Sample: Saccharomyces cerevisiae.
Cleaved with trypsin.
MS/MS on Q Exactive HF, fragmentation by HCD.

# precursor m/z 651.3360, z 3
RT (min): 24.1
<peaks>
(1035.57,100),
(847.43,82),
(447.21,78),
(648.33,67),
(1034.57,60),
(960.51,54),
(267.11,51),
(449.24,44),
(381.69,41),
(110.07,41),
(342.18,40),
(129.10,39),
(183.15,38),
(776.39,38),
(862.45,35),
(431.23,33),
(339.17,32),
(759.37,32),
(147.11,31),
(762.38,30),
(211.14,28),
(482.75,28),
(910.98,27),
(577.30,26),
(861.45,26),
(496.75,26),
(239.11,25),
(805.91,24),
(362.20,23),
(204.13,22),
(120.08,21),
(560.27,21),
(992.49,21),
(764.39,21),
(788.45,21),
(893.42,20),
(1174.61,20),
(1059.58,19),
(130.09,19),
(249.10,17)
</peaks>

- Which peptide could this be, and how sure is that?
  {"MPIIEGHDVLAQAQSGTGK": "99%"}

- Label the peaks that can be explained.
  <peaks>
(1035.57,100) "unknown",
(847.43,82) "y9",
(447.21,78) "b8(2+)",
(648.33,67) "y7",
(1034.57,60) "unknown",
(960.51,54) "y10",
(267.11,51) "unknown",
(449.24,44) "y5",
(381.69,41) "unknown",
(110.07,41) "imm H",
(342.18,40) "b3",
(129.10,39) "y1-18",
(183.15,38) "int(PI-28)",
(776.39,38) "y8",
(862.45,35) "y17(2+)",
(431.23,33) "y5-18",
(339.17,32) "unknown",
(759.37,32) "y8-17",
(147.11,31) "y1",
(762.38,30) "unknown",
(211.14,28) "int(PI)",
(482.75,28) "unknown",
(910.98,27) "y18(2+)",
(577.30,26) "y6",
(861.45,26) "unknown",
(496.75,26) "b9(2+)",
(239.11,25) "unknown",
(805.91,24) "y16(2+)",
(362.20,23) "y4",
(204.13,22) "y2",
(120.08,21) "unknown",
(560.27,21) "y6-17",
(992.49,21) "b9",
(764.39,21) "unknown",
(788.45,21) "unknown",
(893.42,20) "b8",
(1174.61,20) "y12",
(1059.58,19) "y11",
(130.09,19) "y1-17",
(249.10,17) "unknown"
</peaks>

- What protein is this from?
  ATP-dependent RNA helicase eIF4A (TIF1, P10081), residues 54 to 72.